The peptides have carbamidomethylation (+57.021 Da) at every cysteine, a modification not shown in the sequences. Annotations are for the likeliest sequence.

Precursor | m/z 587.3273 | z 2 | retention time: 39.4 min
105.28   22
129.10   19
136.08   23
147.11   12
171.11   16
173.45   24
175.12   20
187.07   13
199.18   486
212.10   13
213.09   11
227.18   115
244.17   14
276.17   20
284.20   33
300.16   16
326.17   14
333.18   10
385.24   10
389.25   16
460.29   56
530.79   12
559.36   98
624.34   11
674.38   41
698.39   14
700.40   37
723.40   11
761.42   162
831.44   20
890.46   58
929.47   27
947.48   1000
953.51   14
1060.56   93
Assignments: 175.12 y1 +R, 276.17 y2 +T, 389.25 y3 +I, 460.29 y4 +A, 559.36 y5 +V, 674.38 y6 +D, 761.42 y7 +S, 890.46 y8 +E, 947.48 y9 +G, 1060.56 y10 +I, 530.79 y10++, 227.18 b2 +II, 284.20 b3 +G, 929.47 y9-H2O, 199.18 a2, 171.11 int(IG), 187.07 int(GE), 300.16 int(IGE), 385.24 int(VAIT)
Proposed peptide: IIGESDVAITR [0.99]
Mods: none | Precursor error: -0.0 ppm | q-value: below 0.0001

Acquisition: Organisms in this study: Sulfurospirillum multivorans and Sulfurospirillum cavolei NBRC 109482. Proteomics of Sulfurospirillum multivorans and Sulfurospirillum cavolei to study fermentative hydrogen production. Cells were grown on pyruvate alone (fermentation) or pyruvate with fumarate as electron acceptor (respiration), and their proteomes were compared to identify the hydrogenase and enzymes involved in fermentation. Recorded for this sample: material: cells; extract: crude extract, short SDS gel cleanup. Digested with trypsin. Fragment spectra were generated by HCD and measured on Orbitrap Fusion.